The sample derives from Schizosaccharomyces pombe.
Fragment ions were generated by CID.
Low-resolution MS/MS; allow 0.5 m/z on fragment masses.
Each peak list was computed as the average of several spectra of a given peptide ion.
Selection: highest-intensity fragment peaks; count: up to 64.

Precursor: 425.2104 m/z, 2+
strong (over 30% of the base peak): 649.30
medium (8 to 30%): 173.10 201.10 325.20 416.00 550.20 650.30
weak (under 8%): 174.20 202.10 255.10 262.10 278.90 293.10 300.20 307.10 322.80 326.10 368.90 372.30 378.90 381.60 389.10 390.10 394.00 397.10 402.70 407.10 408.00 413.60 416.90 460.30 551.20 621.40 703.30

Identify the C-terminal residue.
Lysine, K.

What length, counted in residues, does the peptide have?
7 amino acid residues.

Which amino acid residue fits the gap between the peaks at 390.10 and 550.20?
That is a gap of 160.10, so it matches cysteine (C) with carbamidomethylation (residue mass 160.03).

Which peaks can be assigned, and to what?
y2 +DK	262.10
y3 +Q	390.10
y4 +C(cam)	550.20
y5 +V	649.30
y5++	325.20
b2 +SI	201.10
b3 +V	300.20
b6 +C(cam)QD	703.30
a2	173.10
parent-H2O++	416.00
y4 isotope	551.20
y5 isotope	650.30

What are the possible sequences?
SIVC(cam)QDK, probability 0.99

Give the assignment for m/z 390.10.
m/z 390.10, ion y3, the last 3 residues (QDK), charge 1+.